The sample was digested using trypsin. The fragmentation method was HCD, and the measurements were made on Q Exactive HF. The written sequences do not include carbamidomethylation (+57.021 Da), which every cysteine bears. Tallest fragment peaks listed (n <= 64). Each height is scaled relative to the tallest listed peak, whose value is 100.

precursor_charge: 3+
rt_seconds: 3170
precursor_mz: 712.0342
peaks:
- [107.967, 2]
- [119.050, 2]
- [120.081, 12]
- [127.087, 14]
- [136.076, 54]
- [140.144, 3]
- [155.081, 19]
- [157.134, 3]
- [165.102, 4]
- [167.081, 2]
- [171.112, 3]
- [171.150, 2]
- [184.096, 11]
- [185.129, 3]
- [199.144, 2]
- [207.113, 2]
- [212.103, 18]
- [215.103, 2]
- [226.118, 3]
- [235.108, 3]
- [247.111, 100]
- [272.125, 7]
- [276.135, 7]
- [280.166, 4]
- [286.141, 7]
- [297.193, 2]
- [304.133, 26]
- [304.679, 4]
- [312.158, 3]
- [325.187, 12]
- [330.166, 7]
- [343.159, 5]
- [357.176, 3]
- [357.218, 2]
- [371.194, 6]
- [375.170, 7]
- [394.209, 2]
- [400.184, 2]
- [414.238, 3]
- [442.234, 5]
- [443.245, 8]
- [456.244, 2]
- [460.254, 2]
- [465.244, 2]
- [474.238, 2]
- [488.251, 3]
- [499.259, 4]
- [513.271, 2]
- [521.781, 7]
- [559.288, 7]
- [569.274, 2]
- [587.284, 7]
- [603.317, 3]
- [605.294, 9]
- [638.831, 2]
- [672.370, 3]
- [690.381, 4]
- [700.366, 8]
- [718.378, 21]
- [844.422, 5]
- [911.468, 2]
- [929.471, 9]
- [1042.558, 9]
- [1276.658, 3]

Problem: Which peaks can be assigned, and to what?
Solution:
120.081 Imm-F
127.087 internal GP-CO
136.076 Imm-Y
155.081 internal GP
157.134 internal AI-CO
171.112 internal IG
171.150 internal VV-CO
185.129 internal AI
199.144 internal VV
207.113 internal YA-CO
212.103 internal PN
215.103 internal DV
226.118 internal AGP
235.108 internal YA
247.111 y2
272.125 internal GDV
276.135 b2
286.141 internal IGD
304.133 y3
312.158 internal TK[Succinyl]-H2O
325.187 internal IPN
330.166 internal TK[Succinyl]
357.176 internal AIGD
371.194 internal GDVV
375.170 y4
465.244 b7^2+
474.238 y5
488.251 internal PNIY
513.271 b8-NH3^2+
521.781 b8^2+
559.288 internal PNIYA
587.284 b4-H2O
603.317 b9^2+
605.294 b4
638.831 b10^2+
672.370 internal PNIYAI
690.381 a5
700.366 b5-H2O
718.378 b5
911.468 b7-H2O
929.471 b7
1042.558 b8
1276.658 b10

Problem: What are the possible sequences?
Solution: FQTK[Succinyl]IPNIYAIGDVVAGPM
Certainty: 0.90

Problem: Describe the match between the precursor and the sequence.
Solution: The theoretical value, m/z 712.0345, yields a relative error of -0.4 ppm.

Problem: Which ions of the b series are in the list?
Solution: b2, b4, b5, b7, b8, b9 and b10.